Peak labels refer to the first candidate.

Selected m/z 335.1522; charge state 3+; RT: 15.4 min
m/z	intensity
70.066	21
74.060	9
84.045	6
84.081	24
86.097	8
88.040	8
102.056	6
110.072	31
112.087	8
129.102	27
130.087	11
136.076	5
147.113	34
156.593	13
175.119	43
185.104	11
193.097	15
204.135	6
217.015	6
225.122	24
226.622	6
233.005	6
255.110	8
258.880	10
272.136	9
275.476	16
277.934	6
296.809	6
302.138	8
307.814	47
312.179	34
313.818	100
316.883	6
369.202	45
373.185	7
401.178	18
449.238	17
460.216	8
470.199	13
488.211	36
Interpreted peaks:
175.12 → y1 +R
312.18 → y2 +H
156.59 → y2++
369.20 → y3 +G
185.10 → y3++
302.14 → y5++ +SM(ox)
296.81 → y7+++ +RE
272.14 → b2 +DR
401.18 → b3 +E
488.21 → b4 +S
255.11 → b2-NH3
470.20 → b4-H2O
88.04 → a1
373.19 → a3
460.22 → a4
313.82 → p-CH4SO+++
84.05 → E-H2O immonium
102.06 → E immonium
110.07 → H immonium
112.09 → R-NH3 immonium
Putative peptide: DRESM(ox)GHR (99%)
Molecular formula: C37H62N16O15S
Calculated monoisotopic mass: 1002.4301 Da
Backbone bonds with an ion: 7 of 7
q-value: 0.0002
Protein: Heterogeneous nuclear ribonucleoprotein F (HNRNPF, P52597)
Species: Homo sapiens
Neutral mass: 1002.435 Da
Residues whose order the peaks leave open: none

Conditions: The sample was obtained from Homo sapiens. Enzyme: trypsin. Measured on Q Exactive HF (HCD).